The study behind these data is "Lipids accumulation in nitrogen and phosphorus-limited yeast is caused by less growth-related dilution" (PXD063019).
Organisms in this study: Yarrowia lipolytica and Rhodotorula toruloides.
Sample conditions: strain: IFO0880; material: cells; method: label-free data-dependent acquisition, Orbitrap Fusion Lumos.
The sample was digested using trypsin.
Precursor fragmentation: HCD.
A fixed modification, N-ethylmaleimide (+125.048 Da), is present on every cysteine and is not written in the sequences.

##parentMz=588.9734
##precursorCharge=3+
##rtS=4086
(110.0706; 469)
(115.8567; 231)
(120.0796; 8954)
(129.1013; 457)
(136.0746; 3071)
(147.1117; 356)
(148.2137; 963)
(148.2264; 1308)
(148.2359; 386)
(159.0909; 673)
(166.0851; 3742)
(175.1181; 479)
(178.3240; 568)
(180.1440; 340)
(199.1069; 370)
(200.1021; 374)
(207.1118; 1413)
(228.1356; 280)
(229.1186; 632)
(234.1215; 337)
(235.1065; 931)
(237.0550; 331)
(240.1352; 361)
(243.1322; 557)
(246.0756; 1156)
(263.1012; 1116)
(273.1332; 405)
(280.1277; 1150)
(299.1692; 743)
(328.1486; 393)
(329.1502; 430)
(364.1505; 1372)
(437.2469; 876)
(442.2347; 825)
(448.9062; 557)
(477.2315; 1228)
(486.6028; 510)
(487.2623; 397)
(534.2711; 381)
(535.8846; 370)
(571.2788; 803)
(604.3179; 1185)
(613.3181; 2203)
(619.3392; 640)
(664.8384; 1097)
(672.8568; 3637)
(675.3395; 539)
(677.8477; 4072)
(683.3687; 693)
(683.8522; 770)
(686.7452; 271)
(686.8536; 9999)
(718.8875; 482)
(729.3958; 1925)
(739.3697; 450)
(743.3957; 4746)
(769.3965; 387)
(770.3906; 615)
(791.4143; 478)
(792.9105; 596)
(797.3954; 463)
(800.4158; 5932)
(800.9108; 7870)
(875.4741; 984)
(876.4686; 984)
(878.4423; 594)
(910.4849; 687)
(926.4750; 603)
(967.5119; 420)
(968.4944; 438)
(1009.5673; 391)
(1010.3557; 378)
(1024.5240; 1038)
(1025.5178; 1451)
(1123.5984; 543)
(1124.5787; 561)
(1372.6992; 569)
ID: YAELVGHRPTTFINF
Assignment confidence: 0.99
Modifications: none
Chemical formula: C83H121N21O22
Calculated monoisotopic mass: 1763.8995 Da
Precursor mass error: -0.6 ppm
Bond coverage: 10 of 14
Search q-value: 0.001
Source protein: Proteophosphoglycan ppg4 (AAT19DRAFT_16727, A0A2T0A478)
Protein positions: 192-206
Species: Rhodotorula toruloides
Peptide ends: one end was not made by the enzyme
Residues whose order the peaks leave open: Y1-A2, V5-H7, P9-T10
Peak labels: b12^2+ = 686.8536, F immonium = 120.0796, b14^2+ isotope = 800.9108, b14^2+ = 800.4158, b13^2+ = 743.3957, b12-H2O^2+ = 677.8477, y1 = 166.0851, Y immonium = 136.0746, b11^2+ = 613.3181, a2 = 207.1118, b3 = 364.1505, b4 = 477.2315, b11-H2O^2+ = 604.3179, y2 = 280.1277, y2-NH3 = 263.1012, b2 = 235.1065, b7 = 770.3906, b8 = 926.4750, y14-NH3^2+ = 792.9105, b12 = 1372.6992, b10 = 1124.5787, internal-EL = 243.1322, b14-H2O^2+ = 791.4143, H immonium = 110.0706, internal-PT = 199.1069, internal-IN = 228.1356